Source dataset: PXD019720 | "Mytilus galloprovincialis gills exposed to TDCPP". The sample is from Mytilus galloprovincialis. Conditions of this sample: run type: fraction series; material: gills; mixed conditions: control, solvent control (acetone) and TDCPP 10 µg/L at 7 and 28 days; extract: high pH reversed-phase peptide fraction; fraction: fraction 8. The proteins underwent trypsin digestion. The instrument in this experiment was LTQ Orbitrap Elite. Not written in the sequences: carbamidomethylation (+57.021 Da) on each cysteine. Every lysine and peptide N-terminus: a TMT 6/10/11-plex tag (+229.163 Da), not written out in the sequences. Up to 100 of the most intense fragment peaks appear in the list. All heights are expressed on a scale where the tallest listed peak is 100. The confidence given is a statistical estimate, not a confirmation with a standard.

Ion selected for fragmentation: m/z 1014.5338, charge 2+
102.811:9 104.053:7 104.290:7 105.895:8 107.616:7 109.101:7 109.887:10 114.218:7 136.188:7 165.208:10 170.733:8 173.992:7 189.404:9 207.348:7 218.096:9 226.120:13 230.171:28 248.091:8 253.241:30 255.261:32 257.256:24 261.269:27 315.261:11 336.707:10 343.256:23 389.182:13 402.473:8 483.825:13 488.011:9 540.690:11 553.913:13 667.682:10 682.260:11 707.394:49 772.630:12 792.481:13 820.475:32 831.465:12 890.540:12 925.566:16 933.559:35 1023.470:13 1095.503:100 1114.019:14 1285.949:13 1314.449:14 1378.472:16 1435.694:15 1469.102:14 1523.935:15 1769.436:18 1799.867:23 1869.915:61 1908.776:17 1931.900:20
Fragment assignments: y9 = 1095.503; y12 +NLI = 1435.694; b1 +L = 343.256; b4 +SYN = 707.394; b5 +L = 820.475; b6 +I = 933.559; a1 = 315.261; a5 = 792.481; internal-PQY = 389.182; immonium M = 104.053; intact tag = 230.171
Top hit: LSYNLIPQYACAVMR [0.90]
Chemical formula: C88[13C]4H147N22[15N]O24S2
Monoisotopic mass: 2027.0535 Da
Error: -0.2 ppm
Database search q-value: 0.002
Protein: Radial spoke head protein 4A (MGAL_10B056313, A0A8B6FT60)
Location: 426-440
Taxon: Mytilus galloprovincialis
Measured neutral mass: 2027.053 Da
Order not shown by the fragments: S2-Y3, P7-R15